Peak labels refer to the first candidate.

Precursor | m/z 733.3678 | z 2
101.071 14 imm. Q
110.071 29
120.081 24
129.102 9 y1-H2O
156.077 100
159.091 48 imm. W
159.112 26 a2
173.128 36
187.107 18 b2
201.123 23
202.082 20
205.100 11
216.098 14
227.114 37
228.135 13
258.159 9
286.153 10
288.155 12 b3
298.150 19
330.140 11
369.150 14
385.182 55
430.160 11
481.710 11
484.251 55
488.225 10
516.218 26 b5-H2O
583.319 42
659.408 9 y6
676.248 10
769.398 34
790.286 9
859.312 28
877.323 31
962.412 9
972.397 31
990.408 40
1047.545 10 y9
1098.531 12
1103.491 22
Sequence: SVTMDSWSAIQIK - highly likely
Formula: C64H104N16O21S | Calculated mass: 1464.7283 Da | Bonds covered: 4 of 12 | Order not shown by the fragments: S1-V2, D5-W7, S8-K13

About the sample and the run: Organism: Arabidopsis thaliana. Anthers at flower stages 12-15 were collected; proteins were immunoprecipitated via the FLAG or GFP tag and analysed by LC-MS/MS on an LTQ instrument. Recorded for this sample: material: anthers; time: flower stage 12-15; genotype: QQS overexpression (35S:QQS-GFP); extract: anti-GFP immunoprecipitation. The digesting enzyme was trypsin. MS instrument: LTQ | fragmentation: HCD.